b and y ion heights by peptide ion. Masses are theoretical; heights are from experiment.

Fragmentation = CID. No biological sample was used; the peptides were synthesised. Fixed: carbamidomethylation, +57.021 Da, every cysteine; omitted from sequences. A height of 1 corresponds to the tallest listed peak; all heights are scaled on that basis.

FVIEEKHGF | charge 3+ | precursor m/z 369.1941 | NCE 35
-----
	(166.086 0.076) y1
	(223.108 0.028) y2
	(244.634 0.033) y4++
	(247.144 0.141) b2
	(309.156 0.070) y5++
	(360.167 0.146) y3
	(360.228 0.146) b3
	(373.677 0.004) y6++
	(373.708 0.004) b6++
	(430.219 1.000) y7++
	(442.237 0.007) b7++
	(470.748 0.117) b8++
	(479.753 0.464) y8++
	(488.262 0.012) y4
	(489.271 0.020) b4
	(617.304 0.050) y5
	(618.313 0.018) b5
	(746.347 0.024) y6
	(746.408 0.024) b6
	(859.431 0.001) y7
-----

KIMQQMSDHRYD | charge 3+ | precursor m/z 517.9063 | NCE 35
-----
	(227.108 0.002) y3++
	(242.186 0.027) b2
	(251.146 0.011) b4++
	(295.638 0.277) y4++
	(297.108 0.038) y2
	(315.176 0.026) b5++
	(353.151 0.063) y5++
	(373.227 0.044) b3
	(380.696 0.007) b6++
	(396.667 0.080) y6++
	(424.212 0.025) b7++
	(453.209 0.145) y3
	(462.187 0.099) y7++
	(481.725 0.013) b8++
	(501.285 0.078) b4
	(526.217 0.029) y8++
	(550.255 0.037) b9++
	(590.246 0.384) y9++
	(590.268 0.384) y4
	(628.305 0.067) b10++
	(629.344 0.162) b5
	(655.766 0.975) y10++
	(705.295 0.158) y5
	(712.308 1.000) y11++
	(760.384 0.040) b6
	(792.327 0.300) y6
	(847.416 0.014) b7
	(923.368 0.077) y7
	(962.443 0.062) b8
	(1051.426 0.032) y8
	(1099.502 0.001) b9
	(1179.485 0.007) y9
	(1310.525 0.001) y10
-----

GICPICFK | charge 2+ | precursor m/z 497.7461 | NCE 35
-----
	(147.113 0.002) y1
	(171.113 0.039) b2
	(294.181 0.010) y2
	(331.143 0.263) b3
	(412.693 1.000) y6++
	(428.196 0.001) b4
	(454.212 0.021) y3
	(469.235 0.006) y7++
	(541.280 0.014) b5
	(567.296 0.003) y4
	(664.349 0.495) y5
	(701.311 0.014) b6
	(824.379 0.246) y6
	(848.379 0.015) b7
-----

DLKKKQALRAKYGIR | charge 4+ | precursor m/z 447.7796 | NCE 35
-----
	(144.605 0.002) y2++
	(173.116 0.005) y3++
	(175.119 0.076) y1
	(179.110 0.001) b3++
	(205.139 0.010) b5+++
	(229.118 0.061) b2
	(236.478 0.004) y6+++
	(243.158 0.006) b4++
	(254.648 0.062) y4++
	(271.504 0.001) b7+++
	(288.203 0.022) y2
	(288.512 0.022) y7+++
	(307.205 0.143) b5++
	(318.695 0.012) y5++
	(326.207 0.021) y8+++
	(345.224 0.201) y3
	(349.886 0.033) y9+++
	(354.214 0.031) y6++
	(357.213 0.022) b3
	(361.233 0.030) b9+++
	(371.235 0.076) b6++
	(392.572 0.127) y10+++
	(406.753 0.059) b7++
	(427.610 0.169) b11+++
	(432.264 0.202) y7++
	(435.270 0.414) y11+++
	(463.295 0.105) b8++
	(477.968 1.000) y12+++
	(481.965 0.069) b12+++
	(485.308 0.053) b4
	(488.806 0.188) y8++
	(508.288 0.125) y4
	(524.325 0.708) y9++
	(538.667 0.107) b14+++
	(541.346 0.015) b9++
	(558.361 0.203) y14+++
	(576.864 0.023) b10++
	(588.354 0.401) y10++
	(613.403 0.083) b5
	(636.383 0.017) y5
	(640.912 0.079) b11++
	(652.401 0.372) y11++
	(707.420 0.030) y6
	(716.449 0.231) y12++
	(722.443 0.009) b12++
	(750.954 0.005) b13++
	(780.496 0.001) y13++
	(812.499 0.005) b7
	(925.583 0.003) b8
-----

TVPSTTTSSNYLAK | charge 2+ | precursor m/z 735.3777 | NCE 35
-----
	(218.150 0.001) y2
	(298.176 0.001) b3
	(331.234 0.002) y3
	(385.208 0.001) b4
	(442.230 0.001) y8++
	(486.256 0.003) b5
	(492.753 0.001) y9++
	(494.297 0.004) y4
	(543.277 0.002) y10++
	(587.304 0.005) b6
	(608.340 0.004) y5
	(635.320 1.000) y12++
	(684.854 0.002) y13++
	(688.351 0.003) b7
	(695.372 0.013) y6
	(775.383 0.003) b8
	(782.404 0.013) y7
	(862.415 0.001) b9
	(883.452 0.013) y8
	(976.458 0.003) b10
	(984.500 0.012) y9
	(1085.547 0.005) y10
	(1139.521 0.003) b11
	(1172.579 0.003) y11
	(1252.606 0.004) b12
	(1269.632 0.039) y12
	(1323.643 0.006) b13
-----

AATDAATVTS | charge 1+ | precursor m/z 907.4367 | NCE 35
-----
	(306.166 0.004) y3
	(359.156 0.045) b4
	(407.214 0.014) y4
	(430.193 0.094) b5
	(478.251 0.081) y5
	(501.230 0.142) b6
	(549.288 0.064) y6
	(602.278 0.197) b7
	(664.315 0.110) y7
	(701.346 1.000) b8
	(765.362 0.365) y8
	(802.394 0.638) b9
	(836.400 0.015) y9
-----

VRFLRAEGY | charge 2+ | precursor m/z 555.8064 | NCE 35
-----
	(182.081 0.170) y1
	(239.103 0.448) y2
	(256.177 0.159) b2
	(298.145 0.006) y5++
	(336.719 0.295) b5++
	(354.687 0.006) y6++
	(368.145 0.010) y3
	(372.237 0.082) b6++
	(403.245 0.040) b3
	(428.222 0.087) y7++
	(436.759 0.984) b7++
	(439.182 0.021) y4
	(465.269 0.276) b8++
	(506.272 0.081) y8++
	(516.329 0.110) b4
	(595.283 0.081) y5
	(672.430 0.031) b5
	(708.367 0.156) y6
	(743.468 0.001) b6
	(855.436 1.000) y7
	(872.510 0.002) b7
	(929.532 0.114) b8
	(1011.537 0.001) y8
-----

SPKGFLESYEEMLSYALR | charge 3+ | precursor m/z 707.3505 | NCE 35
-----
	(259.142 0.011) b5++
	(288.203 0.171) y2
	(305.171 0.003) y5++
	(313.187 0.026) b3
	(359.240 0.204) y3
	(361.713 0.012) y6++
	(370.208 0.004) b4
	(380.205 0.024) b7++
	(423.721 0.013) b8++
	(427.234 0.033) y7++
	(491.755 0.054) y8++
	(505.253 0.033) b9++
	(517.277 0.024) b5
	(522.303 0.666) y4
	(556.276 0.045) y9++
	(569.774 0.205) b10++
	(609.336 1.000) y5
	(630.361 0.061) b6
	(634.296 0.235) b11++
	(637.808 0.018) y10++
	(681.324 0.038) y11++
	(699.816 0.017) b12++
	(722.420 0.420) y6
	(745.845 0.008) y12++
	(756.358 0.752) b13++
	(759.404 0.373) b7
	(799.874 0.588) b14++
	(802.387 0.013) y13++
	(846.436 0.082) b8
	(853.460 0.181) y7
	(875.921 0.006) y14++
	(881.406 0.226) b15++
	(904.432 0.009) y15++
	(916.924 0.453) b16++
	(968.480 0.007) y16++
	(973.466 0.294) b17++
	(982.503 0.141) y8
	(1009.499 0.056) b9
	(1017.006 0.007) y17++
	(1111.545 0.052) y9
	(1138.542 0.049) b10
	(1267.584 0.048) b11
	(1274.609 0.005) y10
	(1361.641 0.003) y11
	(1398.625 0.016) b12
	(1511.709 0.001) b13
	(1598.741 0.001) b14
	(1603.767 0.001) y13
-----

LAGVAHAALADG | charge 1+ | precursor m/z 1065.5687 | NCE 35
-----
	(375.187 0.004) y4
	(446.225 0.007) y5
	(517.262 0.010) y6
	(549.314 0.181) b6
	(620.352 0.324) b7
	(654.321 0.137) y7
	(691.389 0.492) b8
	(725.358 0.076) y8
	(804.473 0.866) b9
	(824.426 0.003) y9
	(875.510 0.921) b10
	(881.448 0.104) y10
	(952.485 0.022) y11
	(990.537 1.000) b11
-----

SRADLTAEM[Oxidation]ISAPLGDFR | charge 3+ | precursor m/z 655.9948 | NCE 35
-----
	(215.606 0.001) b4++
	(219.111 0.002) y3++
	(244.140 0.004) b2
	(247.622 0.001) y4++
	(272.148 0.001) b5++
	(304.164 0.002) y5++
	(315.178 0.003) b3
	(322.187 0.098) y2
	(352.690 0.259) y6++
	(358.190 0.004) b7++
	(388.208 0.046) y7++
	(422.712 0.008) b8++
	(430.204 0.003) b4
	(431.725 0.024) y8++
	(437.214 0.019) y3
	(494.236 0.104) y4
	(496.229 0.100) b9++
	(543.289 0.023) b5
	(552.771 0.134) b10++
	(561.784 0.055) y10++
	(596.287 0.234) b11++
	(607.320 0.028) y5
	(626.306 0.022) y11++
	(631.806 0.573) b12++
	(644.336 0.046) b6
	(661.824 0.001) y12++
	(680.332 0.013) b13++
	(704.373 1.000) y6
	(712.348 0.017) y13++
	(715.373 0.026) b7
	(765.385 0.029) b15++
	(775.410 0.202) y7
	(822.898 0.089) b16++
	(826.403 0.005) y15++
	(844.416 0.042) b8
	(861.922 0.009) y16++
	(862.442 0.334) y8
	(896.433 0.028) b17++
	(975.526 0.048) y9
	(991.451 0.073) b9
	(1104.535 0.039) b10
	(1122.561 0.007) y10
	(1191.567 0.022) b11
	(1251.604 0.001) y11
	(1262.604 0.084) b12
-----

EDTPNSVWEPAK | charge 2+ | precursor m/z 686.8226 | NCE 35
-----
	(218.150 0.011) y2
	(245.077 0.020) b2
	(315.203 0.350) y3
	(346.124 0.049) b3
	(365.200 0.004) y6++
	(443.177 0.004) b4
	(444.245 0.296) y4
	(465.738 0.003) y8++
	(557.220 0.014) b5
	(564.788 0.286) y10++
	(622.301 0.007) y11++
	(630.325 1.000) y5
	(644.252 0.023) b6
	(729.393 0.214) y6
	(743.321 0.120) b7
	(816.425 0.118) y7
	(929.400 0.081) b8
	(930.468 0.084) y8
	(1027.521 0.353) y9
	(1058.443 0.134) b9
	(1128.568 0.049) y10
	(1155.495 0.002) b10
	(1226.532 0.021) b11
	(1243.595 0.002) y11
-----

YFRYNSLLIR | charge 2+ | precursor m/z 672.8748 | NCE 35
-----
	(288.203 0.071) y2
	(301.205 0.002) y5++
	(311.139 0.088) b2
	(358.227 0.003) y6++
	(372.677 0.007) b5++
	(401.287 0.105) y3
	(416.193 0.012) b6++
	(467.240 0.263) b3
	(472.735 0.024) b7++
	(514.371 0.102) y4
	(517.809 0.140) y8++
	(529.277 0.014) b8++
	(585.819 0.040) b9++
	(591.343 0.114) y9++
	(601.403 0.199) y5
	(630.303 0.047) b4
	(715.446 0.372) y6
	(744.346 0.068) b5
	(831.378 0.086) b6
	(878.509 1.000) y7
	(944.462 0.343) b7
	(1034.611 0.010) y8
	(1057.547 0.738) b8
	(1170.631 0.630) b9
-----